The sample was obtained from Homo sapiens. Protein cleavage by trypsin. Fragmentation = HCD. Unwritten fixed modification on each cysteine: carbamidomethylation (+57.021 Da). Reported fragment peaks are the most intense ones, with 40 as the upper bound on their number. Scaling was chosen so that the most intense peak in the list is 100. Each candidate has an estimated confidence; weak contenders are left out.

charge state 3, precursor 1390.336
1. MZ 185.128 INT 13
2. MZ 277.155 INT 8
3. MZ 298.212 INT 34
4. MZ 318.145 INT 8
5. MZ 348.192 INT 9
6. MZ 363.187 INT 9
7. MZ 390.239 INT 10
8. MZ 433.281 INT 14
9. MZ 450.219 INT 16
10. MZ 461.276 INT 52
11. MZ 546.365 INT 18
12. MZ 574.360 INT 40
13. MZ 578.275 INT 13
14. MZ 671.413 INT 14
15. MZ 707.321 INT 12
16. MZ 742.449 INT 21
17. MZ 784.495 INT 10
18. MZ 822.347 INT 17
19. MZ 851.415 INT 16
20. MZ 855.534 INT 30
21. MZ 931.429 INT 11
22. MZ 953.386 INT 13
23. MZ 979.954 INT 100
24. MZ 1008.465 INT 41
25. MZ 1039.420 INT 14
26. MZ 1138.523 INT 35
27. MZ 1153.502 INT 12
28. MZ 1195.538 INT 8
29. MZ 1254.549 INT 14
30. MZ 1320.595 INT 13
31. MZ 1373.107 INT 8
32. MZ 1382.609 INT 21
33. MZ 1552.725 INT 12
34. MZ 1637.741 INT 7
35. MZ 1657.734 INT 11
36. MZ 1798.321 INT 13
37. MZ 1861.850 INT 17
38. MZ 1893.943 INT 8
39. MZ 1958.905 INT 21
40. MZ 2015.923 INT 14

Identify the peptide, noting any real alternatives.
ALLYLPIAPEVEDPEENPYGPPPDAVQTSLMDEGASSEK
Conf.: very high, 99%

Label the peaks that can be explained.
* 979.954 = y19^2
* 461.276 = b4
* 1008.465 = y20^2
* 574.360 = b5
* 1138.523 = y22^2
* 298.212 = b3
* 855.534 = b8
* 1958.905 = y19
* 1382.609 = y13
* 546.365 = a5
* 822.347 = y8
* 1861.850 = y18
* 450.219 = y4
* 671.413 = b6
* 1254.549 = y12
* 433.281 = a4
* 2015.923 = y20
* 578.275 = y6
* 953.386 = y9
* 1798.321 = y34^2
* 185.128 = b2
* 707.321 = y7
* 1153.502 = y11
* 1552.725 = y15
* 1657.734 = y31^2
* 931.429 = y18^2
* 784.495 = b7
* 390.239 = int LLY
* 363.187 = y3
* 1195.538 = y23^2
* 1373.107 = y26^2
* 318.145 = int PYG
* 1893.943 = b17
* 277.155 = int LY

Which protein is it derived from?
Retinoblastoma-binding protein 5 (RBBP5, Q15291), residues 398 to 436.